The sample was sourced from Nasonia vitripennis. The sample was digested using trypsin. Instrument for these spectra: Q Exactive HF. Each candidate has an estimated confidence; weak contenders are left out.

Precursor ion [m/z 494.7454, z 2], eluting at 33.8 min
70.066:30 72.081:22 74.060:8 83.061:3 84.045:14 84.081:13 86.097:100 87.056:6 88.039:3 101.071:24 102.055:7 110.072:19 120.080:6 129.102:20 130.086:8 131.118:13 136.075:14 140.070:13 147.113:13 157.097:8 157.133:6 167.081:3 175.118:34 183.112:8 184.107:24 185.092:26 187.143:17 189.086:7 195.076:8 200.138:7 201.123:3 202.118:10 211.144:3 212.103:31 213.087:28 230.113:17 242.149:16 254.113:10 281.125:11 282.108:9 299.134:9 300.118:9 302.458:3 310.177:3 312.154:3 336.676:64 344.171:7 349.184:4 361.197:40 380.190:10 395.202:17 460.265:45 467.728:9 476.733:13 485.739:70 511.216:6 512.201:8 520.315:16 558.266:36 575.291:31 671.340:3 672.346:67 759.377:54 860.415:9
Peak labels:
y1	175.12
y2	361.20
y3	460.27
y4	575.29
y5	672.35
y5(2+)	336.68
y6	759.38
y6(2+)	380.19
y7	860.42
b2	230.11
y2-NH3	344.17
y4-NH3	558.27
b2-H2O	212.10
b2-NH3	213.09
b3-H2O	299.13
b3-NH3	300.12
b5-H2O	511.22
b5-NH3	512.20
a1	101.07
a2	202.12
parent-H2O(2+)	485.74
int. SP-CO	157.10
int. SP-H2O	167.08
int. SP	185.09
int. TS	189.09
int. PDV	312.15
imm P	70.07
imm V	72.08
imm T	74.06
imm Q-NH3	84.05
imm D	88.04
Candidate: QTSPDVWR, probability 0.99
Modifications: none
Chemical formula: C43H65N13O14
Bond coverage: 7 of 7
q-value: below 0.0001
Measured neutral mass: 987.476 Da